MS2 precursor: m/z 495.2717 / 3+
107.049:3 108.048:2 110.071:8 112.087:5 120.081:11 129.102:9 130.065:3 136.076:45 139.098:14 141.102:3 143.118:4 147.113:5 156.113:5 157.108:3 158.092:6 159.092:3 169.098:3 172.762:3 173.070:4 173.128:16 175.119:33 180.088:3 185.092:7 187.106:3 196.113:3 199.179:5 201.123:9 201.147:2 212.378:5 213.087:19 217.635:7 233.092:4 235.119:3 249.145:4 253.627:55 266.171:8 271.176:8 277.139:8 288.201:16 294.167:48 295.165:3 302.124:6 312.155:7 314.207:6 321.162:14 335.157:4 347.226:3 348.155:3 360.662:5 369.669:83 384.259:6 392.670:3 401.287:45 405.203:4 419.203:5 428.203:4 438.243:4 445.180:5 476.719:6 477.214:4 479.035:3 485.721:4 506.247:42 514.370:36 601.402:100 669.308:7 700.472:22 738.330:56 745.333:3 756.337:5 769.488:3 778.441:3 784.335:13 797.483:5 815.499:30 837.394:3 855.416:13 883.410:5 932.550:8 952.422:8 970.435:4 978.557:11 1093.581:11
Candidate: RHPDYS[Formyl]VSLLLR
Estimated probability: 90%
Could also be: none in contention
Calculated monoisotopic mass: 1482.7943 Da; Mass error: -0.7 ppm; Bonds covered: 10 of 11; Species: Mus musculus; Order not fixed by the main ion series: R1-H2
Explained peaks:
* 175.119 = y1
* 288.201 = y2
* 401.287 = y3
* 201.147 = y3 2+
* 514.370 = y4
* 601.402 = y5
* 700.472 = y6
* 815.499 = y7
* 978.557 = y8
* 1093.581 = y9
* 294.167 = b2
* 196.113 = b3 2+
* 506.247 = b4
* 253.627 = b4 2+
* 669.308 = b5
* 335.157 = b5 2+
* 784.335 = b6
* 392.670 = b6 2+
* 883.410 = b7
* 970.435 = b8
* 485.721 = b8 2+
* 157.108 = y1-H2O
* 158.092 = y1-NH3
* 271.176 = y2-NH3
* 384.259 = y3-NH3
* 797.483 = y7-H2O
* 277.139 = b2-NH3
* 187.106 = b3-H2O 2+
* 952.422 = b8-H2O
* 476.719 = b8-H2O 2+
* 266.171 = a2
* 756.337 = a6
* 173.128 = int SL-CO
* 185.092 = int PD-CO
* 201.123 = int SL
* 213.087 = int PD
* 235.119 = int HP
* 314.207 = int SLL
* 110.071 = immonium H
* 112.087 = immonium R-NH3
* 136.076 = immonium Y

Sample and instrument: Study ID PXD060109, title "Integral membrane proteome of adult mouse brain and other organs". The sample was sourced from Mus musculus. Conditions of this sample: genotype: wild type; material: heart; extract: integral membrane fraction (carbonate-extracted); time: adult. The peptides result from digestion with trypsin.